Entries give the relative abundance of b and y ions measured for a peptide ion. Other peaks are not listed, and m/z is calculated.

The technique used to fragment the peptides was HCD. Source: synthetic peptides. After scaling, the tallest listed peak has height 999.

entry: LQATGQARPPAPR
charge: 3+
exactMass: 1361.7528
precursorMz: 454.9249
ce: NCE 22
peak_mz | I(rel) | annotation
---: | ---: | ---:
242.150 | 158 | b2
313.187 | 26 | b3
382.730 | 5 | y7²⁺
446.759 | 4 | y8²⁺
475.270 | 39 | y9²⁺
525.794 | 127 | y10²⁺
537.314 | 5 | y5
561.312 | 999 | y11²⁺
625.342 | 102 | y12²⁺

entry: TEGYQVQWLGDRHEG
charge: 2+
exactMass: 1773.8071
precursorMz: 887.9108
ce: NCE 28
peak_mz | I(rel) | annotation
---: | ---: | ---:
231.098 | 336 | b2
288.119 | 477 | b3
342.141 | 139 | y3
451.182 | 201 | b4
498.242 | 391 | y4
549.260 | 57 | y9²⁺
579.241 | 210 | b5
598.794 | 37 | y10²⁺
613.269 | 103 | y5
662.823 | 135 | y11²⁺
670.290 | 999 | y6
678.309 | 177 | b6
744.355 | 138 | y12²⁺
772.866 | 396 | y13²⁺
783.374 | 715 | y7
785.873 | 102 | b13²⁺
806.368 | 80 | b7
837.387 | 79 | y14²⁺
850.395 | 167 | b14²⁺
969.454 | 911 | y8
992.447 | 76 | b8
1097.512 | 928 | y9
1105.531 | 50 | b9
1196.581 | 683 | y10
1324.639 | 304 | y11
1433.681 | 73 | b12
1487.703 | 43 | y12
1544.724 | 102 | y13

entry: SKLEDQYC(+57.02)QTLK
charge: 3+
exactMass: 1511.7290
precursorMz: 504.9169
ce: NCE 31
peak_mz | I(rel) | annotation
---: | ---: | ---:
147.113 | 817 | y1
216.134 | 189 | b2
260.197 | 178 | y2
287.148 | 47 | b5²⁺
325.171 | 94 | y5²⁺
329.218 | 75 | b3
361.245 | 189 | y3
406.702 | 61 | y6²⁺
458.261 | 180 | b4
489.303 | 233 | y4
573.288 | 261 | b5
649.334 | 999 | y5
701.346 | 232 | b6
812.397 | 442 | y6
864.410 | 78 | b7

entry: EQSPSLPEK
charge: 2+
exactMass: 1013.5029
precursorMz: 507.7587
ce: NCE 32
peak_mz | I(rel) | annotation
---: | ---: | ---:
147.113 | 111 | y1
258.108 | 116 | b2
276.155 | 47 | y2
335.692 | 323 | y6²⁺
345.140 | 28 | b3
373.208 | 999 | y3
379.208 | 84 | y7²⁺
486.292 | 104 | y4
573.324 | 142 | y5
642.309 | 4 | b6
670.377 | 421 | y6
757.409 | 370 | y7
885.468 | 3 | y8

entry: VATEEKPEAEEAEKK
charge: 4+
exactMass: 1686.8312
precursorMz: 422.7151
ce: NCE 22
peak_mz | I(rel) | annotation
---: | ---: | ---:
138.108 | 8 | y2²⁺
147.113 | 13 | y1
171.113 | 178 | b2
238.147 | 20 | y4²⁺
272.160 | 10 | b3
275.208 | 30 | y2
302.669 | 16 | y5²⁺
329.674 | 1 | b6²⁺
344.173 | 22 | y9³⁺
367.190 | 9 | y6²⁺
386.872 | 4 | y10³⁺
401.203 | 2 | b4
402.709 | 21 | y7²⁺
404.250 | 10 | y3
429.886 | 27 | y11³⁺
442.722 | 2 | b8²⁺
467.230 | 48 | y8²⁺
472.900 | 30 | y12³⁺
475.287 | 25 | y4
478.240 | 4 | b9²⁺
506.582 | 999 | y13³⁺
514.583 | 5 | b14³⁺
515.756 | 57 | y9²⁺
530.262 | 453 | y14³⁺
542.761 | 3 | b10²⁺
579.804 | 20 | y10²⁺
604.330 | 21 | y5
607.283 | 1 | b11²⁺
642.801 | 1 | b12²⁺
644.325 | 105 | y11²⁺
708.846 | 96 | y12²⁺
733.373 | 6 | y6
759.370 | 19 | y13²⁺
804.410 | 4 | y7
933.452 | 1 | y8
1030.505 | 14 | y9

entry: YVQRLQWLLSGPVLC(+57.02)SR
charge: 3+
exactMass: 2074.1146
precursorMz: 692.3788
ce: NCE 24
peak_mz | I(rel) | annotation
---: | ---: | ---:
175.119 | 40 | y1
262.151 | 27 | y2
263.139 | 51 | b2
366.197 | 430 | y6²⁺
391.198 | 14 | b3
394.708 | 191 | y7²⁺
422.182 | 119 | y3
438.224 | 101 | y8²⁺
487.764 | 296 | b7²⁺
494.766 | 96 | y9²⁺
535.266 | 154 | y4
544.306 | 545 | b8²⁺
547.299 | 40 | b4
551.308 | 62 | y10²⁺
600.848 | 290 | b9²⁺
634.334 | 64 | y5
644.348 | 179 | y11²⁺
644.364 | 179 | b10²⁺
660.383 | 67 | b5
672.875 | 66 | b11²⁺
731.387 | 844 | y6
770.935 | 35 | b13²⁺
788.408 | 747 | y7
842.969 | 20 | y14²⁺
875.440 | 999 | y8
906.999 | 118 | y15²⁺
907.493 | 140 | b15²⁺
956.533 | 22 | y16²⁺
974.521 | 244 | b7
988.524 | 417 | y9
1087.605 | 279 | b8
1101.609 | 66 | y10
1200.689 | 142 | b9
1287.721 | 87 | b10
1344.742 | 123 | b11

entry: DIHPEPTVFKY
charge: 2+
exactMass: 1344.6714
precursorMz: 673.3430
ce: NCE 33
peak_mz | I(rel) | annotation
---: | ---: | ---:
182.081 | 60 | y1
229.118 | 13 | b2
310.176 | 458 | y2
345.166 | 5 | b6²⁺
366.177 | 999 | b3
377.710 | 7 | y6²⁺
395.690 | 12 | b7²⁺
442.232 | 3 | y7²⁺
457.245 | 97 | y3
463.230 | 11 | b4
490.758 | 18 | y8²⁺
556.313 | 17 | y4
559.287 | 87 | y9²⁺
582.806 | 2 | b10²⁺
592.273 | 151 | b5
615.830 | 11 | y10²⁺
657.361 | 5 | y5
689.325 | 6 | b6
754.413 | 104 | y6
790.373 | 86 | b7
883.456 | 11 | y7
889.441 | 156 | b8
980.509 | 184 | y8
1036.510 | 146 | b9
1117.568 | 8 | y9
1164.605 | 4 | b10